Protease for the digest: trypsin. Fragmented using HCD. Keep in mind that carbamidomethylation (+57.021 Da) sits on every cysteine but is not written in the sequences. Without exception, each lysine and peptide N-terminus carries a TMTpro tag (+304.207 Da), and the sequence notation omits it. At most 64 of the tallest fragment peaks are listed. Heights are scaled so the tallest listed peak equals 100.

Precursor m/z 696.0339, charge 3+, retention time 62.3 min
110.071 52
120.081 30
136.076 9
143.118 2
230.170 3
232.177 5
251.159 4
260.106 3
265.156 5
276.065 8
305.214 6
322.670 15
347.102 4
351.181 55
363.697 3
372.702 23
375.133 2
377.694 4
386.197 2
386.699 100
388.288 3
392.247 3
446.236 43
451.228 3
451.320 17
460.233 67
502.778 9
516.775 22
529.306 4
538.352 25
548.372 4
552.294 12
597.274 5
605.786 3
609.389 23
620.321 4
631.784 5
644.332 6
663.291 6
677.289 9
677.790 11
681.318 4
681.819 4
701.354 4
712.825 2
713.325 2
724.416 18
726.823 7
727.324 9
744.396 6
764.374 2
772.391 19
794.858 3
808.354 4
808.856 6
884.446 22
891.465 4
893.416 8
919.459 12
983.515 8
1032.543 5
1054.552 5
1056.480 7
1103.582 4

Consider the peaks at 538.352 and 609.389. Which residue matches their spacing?
Observed 71.037, residue mass 71.037, matched to alanine (A).

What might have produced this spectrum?
SHDGAFLAVCDASK
Reliability: very strong, 99%

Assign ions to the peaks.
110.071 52 immonium H
120.081 30 immonium F
136.076 9 none
143.118 2 none
230.170 3 none
232.177 5 none
251.159 4 none
260.106 3 int(VC)
265.156 5 b2++
276.065 8 int(CD)
305.214 6 whole tag
322.670 15 b3++
347.102 4 int(CDA)
351.181 55 b4++
363.697 3 none
372.702 23 none
375.133 2 int(VCD)
377.694 4 b5-H2O++
386.197 2 none
386.699 100 b5++
388.288 3 none
392.247 3 b1+
446.236 43 none
451.228 3 b6-H2O++
451.320 17 y1+
460.233 67 b6++
502.778 9 none
516.775 22 b7++
529.306 4 b2+
538.352 25 y2+
548.372 4 none
552.294 12 b8++
597.274 5 none
605.786 3 none
609.389 23 y3+
620.321 4 none
631.784 5 none
644.332 6 b3+
663.291 6 none
677.289 9 none
677.790 11 none
681.318 4 none
681.819 4 none
701.354 4 b4+
712.825 2 none
713.325 2 none
724.416 18 y4+
726.823 7 none
727.324 9 none
744.396 6 a5+
764.374 2 none
772.391 19 b5+
794.858 3 none
808.354 4 none
808.856 6 none
884.446 22 y5+
891.465 4 a6+
893.416 8 none
919.459 12 b6+
983.515 8 y6+
1032.543 5 b7+
1054.552 5 y7+
1056.480 7 none
1103.582 4 b8+

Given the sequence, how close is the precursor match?
Using the theoretical m/z of 696.0343, one obtains an error of -0.6 ppm.

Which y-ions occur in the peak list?
y1, y2, y3, y4, y5, y6 and y7.